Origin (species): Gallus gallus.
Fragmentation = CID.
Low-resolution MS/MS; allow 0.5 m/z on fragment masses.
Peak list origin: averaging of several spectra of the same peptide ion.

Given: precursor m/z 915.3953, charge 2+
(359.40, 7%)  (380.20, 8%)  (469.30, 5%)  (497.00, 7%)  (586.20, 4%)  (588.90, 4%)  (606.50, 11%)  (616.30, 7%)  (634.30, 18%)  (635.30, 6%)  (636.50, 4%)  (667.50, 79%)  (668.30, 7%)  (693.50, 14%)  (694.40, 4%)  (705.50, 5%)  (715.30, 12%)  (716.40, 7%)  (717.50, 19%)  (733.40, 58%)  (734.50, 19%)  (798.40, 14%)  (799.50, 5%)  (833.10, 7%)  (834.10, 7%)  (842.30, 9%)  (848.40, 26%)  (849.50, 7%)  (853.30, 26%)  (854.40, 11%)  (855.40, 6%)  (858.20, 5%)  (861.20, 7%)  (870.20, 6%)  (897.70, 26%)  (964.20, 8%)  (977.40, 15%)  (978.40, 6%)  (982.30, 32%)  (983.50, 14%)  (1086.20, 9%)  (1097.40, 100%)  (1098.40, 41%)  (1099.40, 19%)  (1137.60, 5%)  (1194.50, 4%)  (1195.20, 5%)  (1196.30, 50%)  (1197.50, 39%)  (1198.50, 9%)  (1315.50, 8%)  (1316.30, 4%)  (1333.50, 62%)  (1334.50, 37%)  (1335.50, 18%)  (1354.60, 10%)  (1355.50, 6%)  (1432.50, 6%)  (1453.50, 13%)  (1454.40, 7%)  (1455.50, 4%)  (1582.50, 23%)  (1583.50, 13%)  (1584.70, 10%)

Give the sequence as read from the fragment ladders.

The precursor, m/z 915.3953 with charge state 2+, has neutral mass 1828.776 Da.

y fragments, read from the C-terminus, starting with one water and one proton (19.018):
y? 853.30: +834.28 = a gap, not read here
y? 982.30: +129.00 = E
y? 1097.40: +115.10 = D
y? 1196.30: +98.90 = V
y? 1333.50: +137.20 = H
y? 1432.50: +99.00 = V
Gap between the last y ion and the whole peptide (MH+): 397.28 = a gap, not read here

b series, N-terminal residue first, counted from a proton (1.007):
b? 634.30: +633.29 = a gap, not read here
b? 733.40: +99.10 = V
b? 848.40: +115.00 = D
b? 977.40: +129.00 = E
b? 1137.60: +160.20 = tentatively C + G, order unknown
b? 1194.50: +56.90 = G
b? 1354.60: +160.10 = tentatively C + G, order unknown
b? 1453.50: +98.90 = V
b? 1582.50: +129.00 = E
Mass difference, last b ion to MH+ minus H2O: 229.27 = tentatively D + N, or K/Q + T, order unknown

The steps fix <397.28>VHVDE<160.20>G<160.10>VE<229.27>, where a mass stands for residues that they leave open.

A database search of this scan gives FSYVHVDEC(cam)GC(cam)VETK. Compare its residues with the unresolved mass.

Gap 397.28 -> FSY (397.164)
Gap 160.20 -> C(cam) (160.031)
Gap 160.10 -> C(cam) (160.031)
Gap 229.27 -> TK (229.143)
Its calculated mass is 1828.776 Da, and the precursor gives 1828.776.

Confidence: very high
Peak labels: 380.20 is b3-H2O, 469.30 is a4, 616.30 is b5-H2O, 634.30 is b5, 635.30 is b5 isotope, 667.50 is y11++, 715.30 is b6-H2O, 716.40 is b6-H2O isotope, 733.40 is b6, 734.50 is b6 isotope, 798.40 is y13++, 842.30 is b14++ or y14++, 848.40 is b7, 849.50 is b7 isotope, 853.30 is y7, 854.40 is y7 isotope, 977.40 is b8, 978.40 is b8 isotope, 982.30 is y8, 1097.40 is y9, 1098.40 is y9 isotope, 1137.60 is b9, 1194.50 is b10, 1196.30 is y10, 1197.50 is y10 isotope, 1315.50 is y11-H2O, 1316.30 is y11-H2O isotope, 1333.50 is y11, 1334.50 is y11 isotope, 1354.60 is b11, 1355.50 is b11 isotope, 1432.50 is y12, 1453.50 is b12, 1454.40 is b12 isotope, 1582.50 is b13, 1583.50 is b13 isotope